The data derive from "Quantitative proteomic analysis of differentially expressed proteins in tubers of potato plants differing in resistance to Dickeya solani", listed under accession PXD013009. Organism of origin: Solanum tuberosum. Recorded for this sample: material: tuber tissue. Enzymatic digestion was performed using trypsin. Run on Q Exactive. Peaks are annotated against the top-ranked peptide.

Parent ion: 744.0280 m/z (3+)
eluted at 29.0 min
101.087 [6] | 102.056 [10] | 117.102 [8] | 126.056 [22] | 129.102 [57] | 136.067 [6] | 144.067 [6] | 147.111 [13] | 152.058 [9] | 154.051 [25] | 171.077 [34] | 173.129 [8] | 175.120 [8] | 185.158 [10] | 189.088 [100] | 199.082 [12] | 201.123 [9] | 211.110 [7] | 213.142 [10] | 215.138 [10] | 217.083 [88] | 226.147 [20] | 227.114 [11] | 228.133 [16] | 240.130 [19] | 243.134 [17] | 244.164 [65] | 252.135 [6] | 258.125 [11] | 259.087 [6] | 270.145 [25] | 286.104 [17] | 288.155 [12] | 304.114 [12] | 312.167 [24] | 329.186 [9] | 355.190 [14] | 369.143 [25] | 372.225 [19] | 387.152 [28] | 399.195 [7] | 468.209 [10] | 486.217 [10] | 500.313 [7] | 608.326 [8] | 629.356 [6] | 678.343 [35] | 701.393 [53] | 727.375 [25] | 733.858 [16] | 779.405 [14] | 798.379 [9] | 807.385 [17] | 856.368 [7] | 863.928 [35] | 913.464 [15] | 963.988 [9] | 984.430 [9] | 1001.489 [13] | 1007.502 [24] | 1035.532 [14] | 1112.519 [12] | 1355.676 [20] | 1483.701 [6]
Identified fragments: 147.111 y(1) +K; 244.164 y(2) +P; 500.313 y(4) +QK; 629.356 y(5) +E; 1001.489 y(8) +NEE; 1355.676 y(11) +PEK; 678.343 y(11)^2; 807.385 y(13)^2 +EE; 863.928 y(14)^2 +I; 913.464 y(15)^2 +V; 963.988 y(16)^2 +T; 1007.502 y(17)^2 +S; 217.083 b(2) +SE; 304.114 b(3) +S; 129.102 y(1)-H2O; 733.858 y(12)-H2O^2; 798.379 y(13)-H2O^2; 286.104 b(3)-H2O; 387.152 b(4)-H2O; 486.217 b(5)-H2O; 189.088 a(2); 173.129 internal TV-CO; 201.123 internal TV; 215.138 internal IE-CO; 243.134 internal IE; 270.145 internal STV-H2O; 288.155 internal STV; 102.056 imm(E)
Shortlist: {"SESTVIEEPEKNEEEQKPK": "99%"}
Molecular formula: C93H152N24O39 | Share of listed intensity explained: 57% | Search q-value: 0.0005 | Protein: Uncharacterized protein (KY290_002747, A0ABQ7WT47) | Organism: Solanum tuberosum | Precursor neutral mass: 2229.062 Da | Order not shown by the fragments: S1-E2, P9-K11, N12-E14, Q16-K17